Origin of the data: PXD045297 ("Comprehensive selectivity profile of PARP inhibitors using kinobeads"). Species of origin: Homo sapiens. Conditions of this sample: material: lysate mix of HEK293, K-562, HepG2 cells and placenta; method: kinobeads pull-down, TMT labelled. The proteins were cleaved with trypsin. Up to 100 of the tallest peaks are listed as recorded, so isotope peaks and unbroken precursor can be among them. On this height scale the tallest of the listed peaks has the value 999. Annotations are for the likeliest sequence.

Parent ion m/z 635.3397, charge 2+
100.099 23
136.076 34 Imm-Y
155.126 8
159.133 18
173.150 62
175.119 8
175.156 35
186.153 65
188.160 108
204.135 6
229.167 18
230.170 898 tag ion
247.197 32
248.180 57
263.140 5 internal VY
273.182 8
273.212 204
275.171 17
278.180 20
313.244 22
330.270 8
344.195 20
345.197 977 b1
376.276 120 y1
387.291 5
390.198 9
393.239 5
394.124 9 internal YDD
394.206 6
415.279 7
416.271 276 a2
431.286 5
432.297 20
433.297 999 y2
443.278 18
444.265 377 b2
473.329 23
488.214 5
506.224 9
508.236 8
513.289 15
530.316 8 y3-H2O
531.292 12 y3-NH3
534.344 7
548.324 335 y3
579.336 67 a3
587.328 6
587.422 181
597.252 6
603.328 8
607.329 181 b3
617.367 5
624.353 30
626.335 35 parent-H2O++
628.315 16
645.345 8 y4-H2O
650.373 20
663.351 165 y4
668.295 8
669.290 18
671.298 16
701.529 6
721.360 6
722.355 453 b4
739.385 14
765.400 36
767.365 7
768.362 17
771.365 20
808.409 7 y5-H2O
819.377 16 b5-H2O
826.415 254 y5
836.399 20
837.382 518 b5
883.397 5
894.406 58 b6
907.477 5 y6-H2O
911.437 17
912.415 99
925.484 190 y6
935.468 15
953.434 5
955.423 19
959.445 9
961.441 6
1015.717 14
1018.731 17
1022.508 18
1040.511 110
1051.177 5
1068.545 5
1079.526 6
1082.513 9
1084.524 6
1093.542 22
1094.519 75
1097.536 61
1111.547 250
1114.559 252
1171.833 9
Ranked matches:
  (tmt)-DVYDDGK(tmt) - 0.99
Chemical formula: C50[13C]8H90N10[15N]2O19
Error: -0.5 ppm
Intensity explained: 72%
Cleavages seen: 6 of 6
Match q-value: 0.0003
Stretches of unproven order: none